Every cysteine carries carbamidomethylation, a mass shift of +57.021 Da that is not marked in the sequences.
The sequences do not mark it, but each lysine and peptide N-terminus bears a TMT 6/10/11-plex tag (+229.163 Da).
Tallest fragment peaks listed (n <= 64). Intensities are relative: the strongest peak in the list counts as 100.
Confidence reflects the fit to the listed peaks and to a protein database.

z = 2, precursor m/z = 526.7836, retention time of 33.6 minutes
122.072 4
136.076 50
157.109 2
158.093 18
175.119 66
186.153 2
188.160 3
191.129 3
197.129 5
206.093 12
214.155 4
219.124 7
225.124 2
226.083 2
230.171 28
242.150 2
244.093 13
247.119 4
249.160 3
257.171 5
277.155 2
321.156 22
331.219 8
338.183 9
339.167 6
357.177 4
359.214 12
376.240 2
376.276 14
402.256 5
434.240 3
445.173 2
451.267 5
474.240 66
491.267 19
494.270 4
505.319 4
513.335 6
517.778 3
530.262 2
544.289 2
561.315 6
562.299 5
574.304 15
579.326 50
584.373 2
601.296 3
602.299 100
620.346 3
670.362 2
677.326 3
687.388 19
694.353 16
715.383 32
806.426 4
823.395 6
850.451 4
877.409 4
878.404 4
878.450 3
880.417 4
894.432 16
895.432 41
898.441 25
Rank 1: EDAGIYR
Match confidence: 0.95
Calculated mass: 1051.5501 Da
Error: +2.4 ppm
Matched intensity: 73%
Bond coverage: 5 of 6
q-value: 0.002
From protein: Neural cell adhesion molecule 2 (Ncam2, O35136)
Location: 86-92
Taxon: Mus musculus
Neutral mass: 1051.553 Da
Peptide ends: one end was not made by the enzyme
Order not fixed by the main ion series: A3-G4
What each peak is: [(136.076, "imm(Y)"), (157.109, "y1-H2O+"), (158.093, "y1-NH3+"), (175.119, "y1+"), (230.171, "tag ion"), (242.150, "int. AGI"), (244.093, "int. DAG"), (249.160, "int. IY-CO"), (277.155, "int. IY"), (321.156, "y2-NH3+"), (331.219, "a1+"), (338.183, "y2+"), (339.167, "y6-NH3++"), (357.177, "int. DAGI"), (359.214, "b1+"), (434.240, "y3-NH3+"), (451.267, "y3+"), (474.240, "b2+"), (491.267, "y4-NH3+"), (517.778, "parent-H2O++"), (562.299, "y5-NH3+"), (574.304, "a4+"), (579.326, "y5+"), (602.299, "b4+"), (677.326, "y6-NH3+"), (687.388, "a5+"), (694.353, "y6+"), (715.383, "b5+"), (850.451, "a6+"), (878.450, "b6+")]

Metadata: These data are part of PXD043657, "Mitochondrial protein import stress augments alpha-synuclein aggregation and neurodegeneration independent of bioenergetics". The biological material was derived from Mus musculus. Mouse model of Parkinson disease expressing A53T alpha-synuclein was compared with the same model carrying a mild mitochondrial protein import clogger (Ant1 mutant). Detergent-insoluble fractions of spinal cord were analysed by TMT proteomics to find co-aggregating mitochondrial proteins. Sample details: material: spinal cord, Triton X-100 insoluble fraction; extract: 0.5% Triton X-100 insoluble fraction. Proteins were proteolysed with trypsin. Spectra were acquired on Orbitrap Fusion Lumos.